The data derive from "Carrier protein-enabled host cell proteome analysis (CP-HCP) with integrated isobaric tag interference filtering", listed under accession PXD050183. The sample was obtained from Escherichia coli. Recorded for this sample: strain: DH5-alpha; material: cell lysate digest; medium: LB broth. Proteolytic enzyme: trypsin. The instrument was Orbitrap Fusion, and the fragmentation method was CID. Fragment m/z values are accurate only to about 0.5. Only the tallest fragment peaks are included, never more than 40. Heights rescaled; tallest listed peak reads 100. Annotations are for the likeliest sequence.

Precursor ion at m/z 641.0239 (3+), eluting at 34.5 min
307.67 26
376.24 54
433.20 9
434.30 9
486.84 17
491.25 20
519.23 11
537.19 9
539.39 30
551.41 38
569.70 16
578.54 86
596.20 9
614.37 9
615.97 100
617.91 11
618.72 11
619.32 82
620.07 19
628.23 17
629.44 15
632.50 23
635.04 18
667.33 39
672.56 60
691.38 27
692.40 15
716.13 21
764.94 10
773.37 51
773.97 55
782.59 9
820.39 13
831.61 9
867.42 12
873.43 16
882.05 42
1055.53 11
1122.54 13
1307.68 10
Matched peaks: 376.24 (y1 +K(+229.16)), 491.25 (y2 +D), 578.54 (y3 +S), 691.38 (y4 +L), 820.39 (y5 +E), 1307.68 (y9), 614.37 (b3 +(+229.16)-RLD), 307.67 (b3^2), 486.84 (b6^2 +MLN), 551.41 (b7^2 +E), 615.97 (b8^2 +E), 672.56 (b9^2 +L), 716.13 (b10^2 +S), 773.37 (b11^2 +D), 596.20 (b3-H2O), 635.04 (prec-H2O^3), 692.40 (y4 13C)
Proposed peptides:
1) (+229.16)-RLDMLNEELSDK(+229.16): 99%
Molecular formula: C76[13C]8H143N19[15N]2O27S
Calculated monoisotopic mass: 1920.0392 Da
Matched intensity: 55%
Bonds covered: 7 of 11
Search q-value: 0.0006
Protein match: Chaperone protein ClpB (clpB, P63285)
Residues: 440-451
Species: Escherichia coli
Neutral mass: 1920.050 Da